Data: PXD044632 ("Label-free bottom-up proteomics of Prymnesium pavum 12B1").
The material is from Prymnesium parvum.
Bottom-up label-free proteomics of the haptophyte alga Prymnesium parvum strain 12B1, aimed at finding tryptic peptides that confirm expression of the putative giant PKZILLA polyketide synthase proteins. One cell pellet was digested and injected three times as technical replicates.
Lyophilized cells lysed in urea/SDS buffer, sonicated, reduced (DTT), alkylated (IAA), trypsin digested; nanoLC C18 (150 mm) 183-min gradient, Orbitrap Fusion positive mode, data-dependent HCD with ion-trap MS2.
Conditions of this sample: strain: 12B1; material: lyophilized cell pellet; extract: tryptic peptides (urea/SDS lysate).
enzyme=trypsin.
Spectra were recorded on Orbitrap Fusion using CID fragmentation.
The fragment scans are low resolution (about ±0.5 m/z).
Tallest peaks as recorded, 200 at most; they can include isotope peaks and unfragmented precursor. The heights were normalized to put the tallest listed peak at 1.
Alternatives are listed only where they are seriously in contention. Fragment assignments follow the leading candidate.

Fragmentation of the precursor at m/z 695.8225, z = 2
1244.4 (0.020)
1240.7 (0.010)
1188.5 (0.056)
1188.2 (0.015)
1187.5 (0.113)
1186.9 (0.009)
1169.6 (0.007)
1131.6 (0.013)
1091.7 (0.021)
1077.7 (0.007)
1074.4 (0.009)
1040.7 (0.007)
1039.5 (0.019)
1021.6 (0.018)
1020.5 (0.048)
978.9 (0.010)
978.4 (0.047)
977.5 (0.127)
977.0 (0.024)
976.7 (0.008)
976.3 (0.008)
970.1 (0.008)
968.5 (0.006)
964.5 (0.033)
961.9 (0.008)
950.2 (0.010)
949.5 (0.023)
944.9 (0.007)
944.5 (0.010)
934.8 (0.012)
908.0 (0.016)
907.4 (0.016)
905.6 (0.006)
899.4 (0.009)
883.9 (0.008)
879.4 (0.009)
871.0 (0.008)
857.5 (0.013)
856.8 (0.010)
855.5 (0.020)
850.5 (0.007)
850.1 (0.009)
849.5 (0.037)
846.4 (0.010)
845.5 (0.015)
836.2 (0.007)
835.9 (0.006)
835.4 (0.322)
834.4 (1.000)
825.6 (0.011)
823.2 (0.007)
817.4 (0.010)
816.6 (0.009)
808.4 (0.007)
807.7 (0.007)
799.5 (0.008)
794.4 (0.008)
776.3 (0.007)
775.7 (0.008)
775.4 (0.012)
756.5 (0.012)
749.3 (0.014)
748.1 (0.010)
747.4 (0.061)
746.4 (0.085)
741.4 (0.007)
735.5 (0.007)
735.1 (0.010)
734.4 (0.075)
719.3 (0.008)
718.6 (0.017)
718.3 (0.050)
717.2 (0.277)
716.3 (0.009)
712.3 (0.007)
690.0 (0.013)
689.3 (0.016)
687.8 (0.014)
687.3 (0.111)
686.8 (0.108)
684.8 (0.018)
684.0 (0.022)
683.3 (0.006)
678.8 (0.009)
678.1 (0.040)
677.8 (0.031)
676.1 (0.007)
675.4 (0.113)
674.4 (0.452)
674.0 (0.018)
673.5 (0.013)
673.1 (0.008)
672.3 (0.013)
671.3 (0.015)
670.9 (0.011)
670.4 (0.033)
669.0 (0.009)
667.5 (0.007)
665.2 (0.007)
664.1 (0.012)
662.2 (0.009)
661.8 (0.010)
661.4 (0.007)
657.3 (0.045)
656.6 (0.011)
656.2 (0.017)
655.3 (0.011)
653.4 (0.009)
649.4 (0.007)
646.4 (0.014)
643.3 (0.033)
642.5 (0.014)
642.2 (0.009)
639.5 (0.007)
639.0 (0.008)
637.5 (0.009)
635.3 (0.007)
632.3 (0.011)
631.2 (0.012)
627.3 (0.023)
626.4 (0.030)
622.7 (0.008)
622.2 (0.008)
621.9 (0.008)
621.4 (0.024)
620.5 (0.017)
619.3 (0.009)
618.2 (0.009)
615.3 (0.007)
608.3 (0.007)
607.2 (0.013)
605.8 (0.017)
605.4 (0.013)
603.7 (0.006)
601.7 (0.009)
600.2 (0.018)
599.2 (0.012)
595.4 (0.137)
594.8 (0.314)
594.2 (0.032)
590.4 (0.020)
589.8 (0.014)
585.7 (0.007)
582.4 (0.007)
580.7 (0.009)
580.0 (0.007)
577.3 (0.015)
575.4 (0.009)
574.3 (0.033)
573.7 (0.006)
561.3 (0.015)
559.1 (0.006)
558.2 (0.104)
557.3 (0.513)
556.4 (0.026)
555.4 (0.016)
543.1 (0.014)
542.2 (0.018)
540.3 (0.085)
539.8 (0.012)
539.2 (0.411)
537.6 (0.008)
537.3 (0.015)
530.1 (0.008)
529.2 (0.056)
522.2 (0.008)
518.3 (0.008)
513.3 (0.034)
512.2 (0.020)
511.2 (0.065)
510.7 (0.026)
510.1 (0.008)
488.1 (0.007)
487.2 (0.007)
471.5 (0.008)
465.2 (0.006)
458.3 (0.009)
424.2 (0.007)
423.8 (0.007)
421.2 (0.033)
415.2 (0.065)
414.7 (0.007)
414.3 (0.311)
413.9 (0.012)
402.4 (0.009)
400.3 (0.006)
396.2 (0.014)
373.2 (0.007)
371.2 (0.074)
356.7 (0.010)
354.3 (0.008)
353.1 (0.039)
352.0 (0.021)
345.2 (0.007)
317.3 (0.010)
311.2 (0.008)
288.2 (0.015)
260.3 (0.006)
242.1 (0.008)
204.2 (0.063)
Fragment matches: 834.4 y(7) | 557.3 b(5) | 674.4 y(6) | 539.2 b(5)-H2O | 835.4 y(7) isotope | 414.3 y(4) | 717.2 b(6) | 977.5 b(8) | 675.4 y(6) isotope | 1187.5 b(10) | 686.8 prec-H2O 2+ | 558.2 b(5) isotope | 371.2 b(4) | 204.2 y(2) | 529.2 a(5) | 718.3 b(6) isotope | 1020.5 y(8) | 978.4 b(8) isotope | 353.1 b(4)-H2O | 510.7 y(8) 2+ | 949.5 a(8) | 1021.6 y(8) isotope | 354.3 b(4)-H2O isotope
Candidate sequences: {"(-17.03)-QTGTWC(+57.02)PYPIGK": "99%"}
PTMs: cyclisation to pyroglutamate on the N-terminus and carbamidomethylation on C6 | Theoretical neutral mass: 1389.6387 Da | Error: -5.9 ppm | Matched intensity: 58% | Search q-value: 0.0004 | Taxon: Prymnesium parvum | Neutral mass: 1389.630 Da | Order taken from the database: Q1-T4, P7-Y8, P9-I10, G11-K12